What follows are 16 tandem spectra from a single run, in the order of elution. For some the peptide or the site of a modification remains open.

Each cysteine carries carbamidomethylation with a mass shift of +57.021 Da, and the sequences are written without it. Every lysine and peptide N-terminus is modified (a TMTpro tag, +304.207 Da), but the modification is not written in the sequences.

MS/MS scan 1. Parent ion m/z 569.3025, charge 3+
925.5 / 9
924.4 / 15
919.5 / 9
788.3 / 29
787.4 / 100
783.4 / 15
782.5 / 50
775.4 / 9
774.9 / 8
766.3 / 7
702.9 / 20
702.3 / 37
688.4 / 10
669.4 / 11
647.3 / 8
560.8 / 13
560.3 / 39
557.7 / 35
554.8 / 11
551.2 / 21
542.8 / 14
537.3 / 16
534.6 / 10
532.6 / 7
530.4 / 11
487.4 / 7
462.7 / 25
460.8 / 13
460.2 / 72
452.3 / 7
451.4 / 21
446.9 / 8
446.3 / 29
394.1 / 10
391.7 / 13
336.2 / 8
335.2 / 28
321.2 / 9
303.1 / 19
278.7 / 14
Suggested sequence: HNLLHPEEEQR
Estimated confidence: 0.99
Next best: nothing close
Modified residues: only the fixed ones
Share of listed intensity explained: 61%
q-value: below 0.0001
Explained peaks: 787.4 (y6); 460.2 (b5^2); 782.5 (b4); 702.3 (b9^2); 788.3 (y6+i); 335.2 (b3^2); 462.7 (y7^2); 451.4 (b5-H2O^2); 303.1 (y2); 924.4 (y7); 783.4 (b4+i); 278.7 (b2^2); 391.7 (b4^2); 669.4 (b3); 394.1 (y6^2); 919.5 (b5); 925.5 (y7+i); 766.3 (b10^2)

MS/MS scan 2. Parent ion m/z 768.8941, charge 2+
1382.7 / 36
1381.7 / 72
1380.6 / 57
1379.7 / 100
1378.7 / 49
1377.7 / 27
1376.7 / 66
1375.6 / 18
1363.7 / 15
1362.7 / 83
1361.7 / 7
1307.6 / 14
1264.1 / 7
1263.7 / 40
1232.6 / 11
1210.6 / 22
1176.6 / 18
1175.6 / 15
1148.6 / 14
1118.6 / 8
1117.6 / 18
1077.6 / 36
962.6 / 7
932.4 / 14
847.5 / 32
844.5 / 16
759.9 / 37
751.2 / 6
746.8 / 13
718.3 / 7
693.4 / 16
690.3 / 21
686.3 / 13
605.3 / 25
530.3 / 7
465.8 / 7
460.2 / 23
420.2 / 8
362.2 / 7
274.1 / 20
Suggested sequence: GGGELETEVADR
Estimated confidence: 0.99
Next best: nothing close
Modified residues: only the fixed ones
Share of listed intensity explained: 34%
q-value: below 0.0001
Explained peaks: 1362.7 (b11); 759.9 (precursor-H2O^2); 1077.6 (b8); 847.5 (b6); 605.3 (b4); 460.2 (y4); 690.3 (y6); 1176.6 (b9); 1175.6 (y11); 1363.7 (b11+i); 1148.6 (a9); 932.4 (y8); 362.2 (b1); 718.3 (b5)

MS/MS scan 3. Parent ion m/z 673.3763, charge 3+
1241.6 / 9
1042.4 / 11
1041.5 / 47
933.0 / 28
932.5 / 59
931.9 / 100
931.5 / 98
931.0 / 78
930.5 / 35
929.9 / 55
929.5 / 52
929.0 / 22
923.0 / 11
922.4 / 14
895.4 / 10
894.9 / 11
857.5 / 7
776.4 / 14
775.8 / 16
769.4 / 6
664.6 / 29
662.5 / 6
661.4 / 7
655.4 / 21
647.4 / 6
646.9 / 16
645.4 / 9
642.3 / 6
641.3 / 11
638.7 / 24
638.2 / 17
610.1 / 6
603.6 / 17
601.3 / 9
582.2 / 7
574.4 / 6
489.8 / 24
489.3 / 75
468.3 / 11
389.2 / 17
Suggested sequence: YGGSSVADAEGIKR
Estimated confidence: 0.90
Next best: nothing close
Modified residues: only the fixed ones
Share of listed intensity explained: 18%
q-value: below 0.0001
Explained peaks: 489.3 (y6^2); 1041.5 (b8); 775.8 (y13^2); 922.4 (b13^2); 1042.4 (b8+i); 468.3 (b1); 1241.6 (b10)

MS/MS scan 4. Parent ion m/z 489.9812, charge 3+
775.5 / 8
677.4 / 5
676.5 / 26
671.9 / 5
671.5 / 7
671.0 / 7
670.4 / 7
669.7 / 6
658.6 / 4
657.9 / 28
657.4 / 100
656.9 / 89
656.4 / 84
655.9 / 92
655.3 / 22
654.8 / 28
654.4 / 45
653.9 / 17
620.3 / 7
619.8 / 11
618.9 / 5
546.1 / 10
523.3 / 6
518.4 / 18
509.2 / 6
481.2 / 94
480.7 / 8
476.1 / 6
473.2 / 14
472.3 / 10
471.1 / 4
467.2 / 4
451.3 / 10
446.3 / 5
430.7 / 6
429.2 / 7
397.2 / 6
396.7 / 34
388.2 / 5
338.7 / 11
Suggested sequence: FALRPGAK
Estimated confidence: 0.90
Next best: nothing close
Modified residues: only the fixed ones
Share of listed intensity explained: 12%
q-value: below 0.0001
Explained peaks: 396.7 (b4^2); 676.5 (y4); 473.2 (y6^2); 338.7 (y4^2); 451.3 (y1); 523.3 (b2); 677.4 (y4+i)

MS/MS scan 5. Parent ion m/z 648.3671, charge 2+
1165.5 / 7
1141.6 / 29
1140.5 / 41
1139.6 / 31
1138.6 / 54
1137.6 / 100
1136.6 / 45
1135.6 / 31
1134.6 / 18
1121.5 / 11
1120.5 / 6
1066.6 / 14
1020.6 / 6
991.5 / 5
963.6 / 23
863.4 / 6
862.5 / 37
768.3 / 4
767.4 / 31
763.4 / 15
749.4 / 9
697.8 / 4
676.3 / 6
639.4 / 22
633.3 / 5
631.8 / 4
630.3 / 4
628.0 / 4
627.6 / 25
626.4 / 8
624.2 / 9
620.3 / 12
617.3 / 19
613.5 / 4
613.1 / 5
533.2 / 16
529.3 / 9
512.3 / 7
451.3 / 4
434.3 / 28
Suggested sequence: EVSFPVGTR
Estimated confidence: 0.99
Next best: nothing close
Modified residues: only the fixed ones
Share of listed intensity explained: 34%
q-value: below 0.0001
Explained peaks: 862.5 (y8); 767.4 (b4); 434.3 (b1); 963.6 (b6); 639.4 (precursor-H2O^2); 533.2 (b2); 763.4 (y7); 620.3 (b3); 1121.5 (b8); 529.3 (y5); 749.4 (b4-H2O); 512.3 (y5-NH3); 676.3 (y6); 863.4 (y8+i); 1020.6 (b7); 768.3 (b4+i)

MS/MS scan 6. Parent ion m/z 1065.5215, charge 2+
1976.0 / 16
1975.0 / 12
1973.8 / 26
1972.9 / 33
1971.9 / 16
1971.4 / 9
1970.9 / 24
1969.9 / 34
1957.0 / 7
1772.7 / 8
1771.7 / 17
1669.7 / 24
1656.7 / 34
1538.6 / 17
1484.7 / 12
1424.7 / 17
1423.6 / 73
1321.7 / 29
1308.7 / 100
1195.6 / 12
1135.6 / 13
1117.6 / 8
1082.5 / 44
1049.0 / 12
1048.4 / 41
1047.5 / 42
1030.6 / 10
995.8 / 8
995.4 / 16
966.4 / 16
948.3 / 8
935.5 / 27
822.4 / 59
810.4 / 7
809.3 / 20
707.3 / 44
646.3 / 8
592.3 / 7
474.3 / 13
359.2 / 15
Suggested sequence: GVMDDLISGEYGDDIAR
Estimated confidence: 0.99
Next best: nothing close
Modified residues: only the fixed ones
Share of listed intensity explained: 68%
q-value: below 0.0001
Explained peaks: 1308.7 (y12); 1423.6 (y13); 822.4 (b5); 707.3 (b4); 1082.5 (y10); 1656.7 (b13); 1321.7 (b10); 935.5 (b6); 1669.7 (y15); 809.3 (y7); 1538.6 (y14); 1771.7 (b14); 1424.7 (y13+i); 995.4 (y9); 359.2 (y3); 474.3 (y4); 1135.6 (b8); 1484.7 (b11); 1195.6 (y11); 1030.6 (b7-H2O); 1117.6 (b8-H2O); 646.3 (y6); 1772.7 (b14+i); 592.3 (b3); 810.4 (y7+i)

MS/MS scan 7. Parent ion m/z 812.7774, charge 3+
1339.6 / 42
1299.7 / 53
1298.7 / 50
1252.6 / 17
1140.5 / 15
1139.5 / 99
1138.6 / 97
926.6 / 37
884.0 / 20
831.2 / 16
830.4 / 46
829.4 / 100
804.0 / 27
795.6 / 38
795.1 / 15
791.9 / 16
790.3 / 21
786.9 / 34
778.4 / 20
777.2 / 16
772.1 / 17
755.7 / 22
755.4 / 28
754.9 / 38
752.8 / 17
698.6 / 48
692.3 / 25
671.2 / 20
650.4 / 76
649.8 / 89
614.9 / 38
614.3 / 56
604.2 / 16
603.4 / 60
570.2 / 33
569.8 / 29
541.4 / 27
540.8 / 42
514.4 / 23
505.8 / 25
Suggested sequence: QAVPLITAEAPLVGTGM(+15.99)EYR
Estimated confidence: 0.90
Next best: nothing close
Modified residues: oxidation on M17
Share of listed intensity explained: 50%
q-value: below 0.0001
Explained peaks: 829.4 (y7); 1138.6 (y10); 649.8 (b10^2); 603.4 (b3); 614.3 (y4); 1298.7 (b10); 698.6 (b11^2); 830.4 (y7+i); 754.9 (b12^2); 795.6 (b5-H2O or b13-H2O^2); 926.6 (b6); 570.2 (y10^2); 514.4 (b7^2); 671.2 (y5); 604.2 (b3+i)

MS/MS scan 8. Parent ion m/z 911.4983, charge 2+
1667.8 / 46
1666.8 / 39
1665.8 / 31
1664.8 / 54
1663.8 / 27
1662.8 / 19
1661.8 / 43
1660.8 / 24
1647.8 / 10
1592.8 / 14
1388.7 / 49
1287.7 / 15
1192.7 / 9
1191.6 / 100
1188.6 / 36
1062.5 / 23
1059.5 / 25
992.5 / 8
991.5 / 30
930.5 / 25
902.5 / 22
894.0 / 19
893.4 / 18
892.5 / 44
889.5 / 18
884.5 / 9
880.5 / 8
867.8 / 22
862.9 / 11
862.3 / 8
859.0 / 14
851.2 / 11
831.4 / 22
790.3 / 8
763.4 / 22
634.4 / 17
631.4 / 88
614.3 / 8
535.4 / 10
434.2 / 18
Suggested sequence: ETVEEVAEPFLVR
Estimated confidence: 0.99
Next best: nothing close
Modified residues: only the fixed ones
Share of listed intensity explained: 58%
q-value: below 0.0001
Explained peaks: 1191.6 (b8); 631.4 (y5); 1388.7 (y12); 892.5 (b5); 1188.6 (y10); 991.5 (b6); 930.5 (y8); 1059.5 (y9); 1062.5 (b7); 902.5 (precursor-H2O^2); 831.4 (y7); 763.4 (b4); 893.4 (b5+i); 434.2 (b1); 634.4 (b3); 1287.7 (y11); 535.4 (b2); 1647.8 (b12); 1192.7 (b8+i); 992.5 (b6+i); 614.3 (y5-NH3)

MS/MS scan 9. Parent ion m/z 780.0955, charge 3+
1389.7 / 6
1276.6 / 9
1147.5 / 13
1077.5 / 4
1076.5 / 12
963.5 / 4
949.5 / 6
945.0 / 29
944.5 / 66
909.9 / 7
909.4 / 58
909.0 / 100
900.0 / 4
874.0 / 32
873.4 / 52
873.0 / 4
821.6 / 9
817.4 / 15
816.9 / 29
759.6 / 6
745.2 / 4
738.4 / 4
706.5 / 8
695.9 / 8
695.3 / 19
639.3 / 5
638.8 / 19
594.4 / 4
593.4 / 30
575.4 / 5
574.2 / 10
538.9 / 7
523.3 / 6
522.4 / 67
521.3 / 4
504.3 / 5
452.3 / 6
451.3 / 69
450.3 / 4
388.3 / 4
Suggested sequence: QSDEQALAELQDLAAK
Estimated confidence: 0.99
Next best: nothing close
Modified residues: only the fixed ones
Share of listed intensity explained: 75%
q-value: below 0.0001
Explained peaks: 909.0 (b14^2); 451.3 (y1); 522.4 (y2); 944.5 (b15^2); 873.4 (b13^2); 593.4 (y3); 816.9 (b12^2); 695.3 (b10^2); 638.8 (b9^2); 1147.5 (b8); 1076.5 (b7); 574.2 (b8^2); 1276.6 (b9); 821.6 (y5); 706.5 (y4); 1389.7 (b10); 759.6 (b11^2); 949.5 (y6); 452.3 (y1+i); 523.3 (y2+i); 504.3 (y2-H2O); 594.4 (y3+i); 963.5 (b6); 1077.5 (b7+i); 900.0 (b14-H2O^2)

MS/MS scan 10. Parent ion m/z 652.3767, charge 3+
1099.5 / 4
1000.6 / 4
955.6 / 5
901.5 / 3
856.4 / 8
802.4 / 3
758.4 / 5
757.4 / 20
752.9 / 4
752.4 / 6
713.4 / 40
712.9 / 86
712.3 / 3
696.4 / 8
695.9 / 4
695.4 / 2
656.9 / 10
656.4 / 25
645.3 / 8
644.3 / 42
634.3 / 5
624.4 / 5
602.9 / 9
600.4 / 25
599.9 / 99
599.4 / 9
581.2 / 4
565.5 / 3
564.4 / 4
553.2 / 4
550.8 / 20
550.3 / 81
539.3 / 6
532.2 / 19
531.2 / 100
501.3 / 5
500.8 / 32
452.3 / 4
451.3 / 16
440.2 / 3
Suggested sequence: LGPDDVVVVLLPDSGR
Estimated confidence: 0.90
Next best: nothing close
Modified residues: only the fixed ones
Share of listed intensity explained: 76%
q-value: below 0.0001
Explained peaks: 531.2 (y5); 599.9 (b9^2); 712.9 (b11^2); 550.3 (b8^2); 644.3 (y6); 500.8 (b7^2); 656.4 (b10^2); 757.4 (y7); 532.2 (y5+i); 451.3 (b6^2); 856.4 (y8); 645.3 (y6+i); 955.6 (y9); 758.4 (y7+i); 1000.6 (b7); 1099.5 (b8); 802.4 (b5); 901.5 (b6)

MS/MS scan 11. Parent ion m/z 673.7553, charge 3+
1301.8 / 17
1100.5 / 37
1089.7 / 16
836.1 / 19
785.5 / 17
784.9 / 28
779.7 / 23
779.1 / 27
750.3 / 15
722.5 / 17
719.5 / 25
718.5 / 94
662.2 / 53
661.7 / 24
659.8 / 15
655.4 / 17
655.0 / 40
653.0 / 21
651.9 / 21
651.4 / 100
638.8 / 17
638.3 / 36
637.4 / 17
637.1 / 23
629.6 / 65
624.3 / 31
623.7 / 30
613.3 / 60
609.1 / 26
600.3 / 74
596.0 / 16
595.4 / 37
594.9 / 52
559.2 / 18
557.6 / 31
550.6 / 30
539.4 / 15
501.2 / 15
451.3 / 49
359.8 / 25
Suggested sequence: LFVIGDPAALPAVK
Estimated confidence: 0.60
Next best: nothing close
Explained peaks: 651.4 (b10^2); 718.5 (y4); 594.9 (b9^2); 451.3 (y1); 550.6 (y2 or b8-H2O^2); 784.9 (b13^2); 359.8 (y4^2); 719.5 (y4+i); 559.2 (b8^2); 1301.8 (b10)

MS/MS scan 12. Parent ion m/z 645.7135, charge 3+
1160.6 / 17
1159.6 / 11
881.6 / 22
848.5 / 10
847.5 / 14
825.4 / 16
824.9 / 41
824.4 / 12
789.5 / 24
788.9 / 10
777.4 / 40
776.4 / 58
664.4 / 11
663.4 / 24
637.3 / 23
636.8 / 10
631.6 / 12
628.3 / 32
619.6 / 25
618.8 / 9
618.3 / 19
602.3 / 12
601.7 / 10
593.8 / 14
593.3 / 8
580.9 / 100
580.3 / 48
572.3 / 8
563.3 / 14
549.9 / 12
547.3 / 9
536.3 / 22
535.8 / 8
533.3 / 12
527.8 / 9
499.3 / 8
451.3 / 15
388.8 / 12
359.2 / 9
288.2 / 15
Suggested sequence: GSTLLPGSAFVELAIR
Estimated confidence: 0.90
Next best: nothing close
Modified residues: only the fixed ones
Share of listed intensity explained: 38%
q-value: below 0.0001
Explained peaks: 776.4 (b5); 580.3 (y11^2); 824.9 (b14^2); 663.4 (b4); 637.3 (y12^2); 618.3 (b10^2); 288.2 (y2); 847.5 (y7); 388.8 (b5^2); 664.4 (b4+i); 1159.6 (y11); 788.9 (b13^2); 359.2 (y3)

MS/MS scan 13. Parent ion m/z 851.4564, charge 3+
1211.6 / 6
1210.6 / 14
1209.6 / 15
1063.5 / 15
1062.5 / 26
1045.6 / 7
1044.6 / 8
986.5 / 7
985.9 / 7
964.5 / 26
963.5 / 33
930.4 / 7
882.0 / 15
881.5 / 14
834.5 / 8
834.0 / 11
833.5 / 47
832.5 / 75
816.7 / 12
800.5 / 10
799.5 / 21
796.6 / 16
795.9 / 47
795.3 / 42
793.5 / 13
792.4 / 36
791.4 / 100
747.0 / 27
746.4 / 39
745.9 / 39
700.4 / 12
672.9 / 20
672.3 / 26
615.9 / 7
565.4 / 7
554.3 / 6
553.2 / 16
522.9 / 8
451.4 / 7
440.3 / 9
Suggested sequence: CNLVPGVGELFVMPTLTTSGR
Estimated confidence: 0.90
Next best: nothing close
Modified residues: only the fixed ones
Share of listed intensity explained: 59%
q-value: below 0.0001
Explained peaks: 791.4 (b4); 832.5 (y8); 795.9 (b12^2); 833.5 (y8+i); 745.9 (b11^2); 792.4 (b4+i); 963.5 (y9); 1062.5 (y10); 672.3 (b10^2); 1063.5 (y10+i); 882.0 (y17^2); 1209.6 (y11); 1210.6 (y11+i); 1044.6 (b7 or y20^2); 615.9 (b9^2)

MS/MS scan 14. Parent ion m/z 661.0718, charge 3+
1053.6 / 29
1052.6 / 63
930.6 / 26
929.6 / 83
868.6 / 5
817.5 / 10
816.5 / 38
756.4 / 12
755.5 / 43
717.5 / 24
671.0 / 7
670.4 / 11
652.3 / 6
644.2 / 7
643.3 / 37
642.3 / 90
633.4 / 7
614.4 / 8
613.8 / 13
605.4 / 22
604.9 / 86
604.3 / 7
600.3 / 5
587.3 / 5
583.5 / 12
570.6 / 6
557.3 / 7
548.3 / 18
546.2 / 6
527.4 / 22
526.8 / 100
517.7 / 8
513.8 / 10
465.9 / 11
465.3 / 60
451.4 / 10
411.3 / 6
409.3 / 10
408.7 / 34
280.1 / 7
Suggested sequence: VLAEVLPSLLPAGLER
Estimated confidence: 0.90
Next best: nothing close
Modified residues: only the fixed ones
Share of listed intensity explained: 84%
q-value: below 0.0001
Explained peaks: 526.8 (y10^2); 642.3 (y6); 604.9 (b9-H2O^2); 929.6 (b6); 1052.6 (y10); 465.3 (b6^2); 755.5 (y7); 816.5 (b5); 643.3 (y6+i); 408.7 (b5^2); 1053.6 (y10+i); 930.6 (b6+i); 717.5 (b4); 548.3 (b8-H2O^2); 613.8 (b9^2); 756.4 (y7+i); 583.5 (y11^2); 670.4 (b10^2); 513.8 (b7^2); 817.5 (b5+i); 517.7 (y10-H2O^2); 557.3 (b8^2); 868.6 (y8)

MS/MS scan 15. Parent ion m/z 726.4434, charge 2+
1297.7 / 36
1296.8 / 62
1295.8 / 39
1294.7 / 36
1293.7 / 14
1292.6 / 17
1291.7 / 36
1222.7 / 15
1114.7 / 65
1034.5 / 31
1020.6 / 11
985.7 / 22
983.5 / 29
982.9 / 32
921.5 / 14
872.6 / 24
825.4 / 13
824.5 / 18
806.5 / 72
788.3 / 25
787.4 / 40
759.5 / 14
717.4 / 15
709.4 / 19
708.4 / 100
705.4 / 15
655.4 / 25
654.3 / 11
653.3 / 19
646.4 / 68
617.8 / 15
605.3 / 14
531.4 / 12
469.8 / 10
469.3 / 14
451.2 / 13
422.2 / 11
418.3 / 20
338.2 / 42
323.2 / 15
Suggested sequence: LIDLILEYR
Estimated confidence: 0.99
Next best: nothing close
Modified residues: only the fixed ones
Share of listed intensity explained: 36%
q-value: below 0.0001
Explained peaks: 806.5 (y6); 646.4 (b3); 1114.7 (b7); 338.2 (y2); 1034.5 (y8); 872.6 (b5); 985.7 (b6); 418.3 (b1); 717.4 (precursor-H2O^2); 921.5 (y7); 759.5 (b4); 531.4 (b2)

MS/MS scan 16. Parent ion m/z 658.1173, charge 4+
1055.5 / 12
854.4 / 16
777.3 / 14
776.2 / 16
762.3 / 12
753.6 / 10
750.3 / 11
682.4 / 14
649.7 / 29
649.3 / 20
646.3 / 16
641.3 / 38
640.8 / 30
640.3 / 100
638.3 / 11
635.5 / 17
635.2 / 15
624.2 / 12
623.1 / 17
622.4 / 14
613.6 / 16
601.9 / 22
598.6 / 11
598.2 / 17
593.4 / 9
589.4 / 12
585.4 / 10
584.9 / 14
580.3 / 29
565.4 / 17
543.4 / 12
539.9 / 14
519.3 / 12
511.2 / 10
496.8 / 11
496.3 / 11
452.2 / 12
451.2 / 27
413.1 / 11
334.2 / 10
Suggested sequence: LDLDAFVTETIALEDVEK
Estimated confidence: 0.90
Next best: nothing close
Modified residues: only the fixed ones
Share of listed intensity explained: 12%
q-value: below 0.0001
Explained peaks: 580.3 (y2); 451.2 (y1); 854.4 (b13^2); 646.3 (b3)

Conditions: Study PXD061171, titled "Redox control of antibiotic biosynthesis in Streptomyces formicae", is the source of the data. The sample comes from Streptomyces formicae. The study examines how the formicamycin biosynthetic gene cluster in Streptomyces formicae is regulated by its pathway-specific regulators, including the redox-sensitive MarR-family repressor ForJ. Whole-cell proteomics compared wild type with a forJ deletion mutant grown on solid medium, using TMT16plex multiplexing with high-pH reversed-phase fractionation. Recorded for this sample: material: whole-cell biomass; medium: SFM agar; time: 5 days growth. Proteins were subjected to digestion with trypsin. The measurements used Orbitrap Eclipse as the mass spectrometer and CID for fragmentation. Low-resolution MS/MS; allow 0.5 m/z on fragment masses.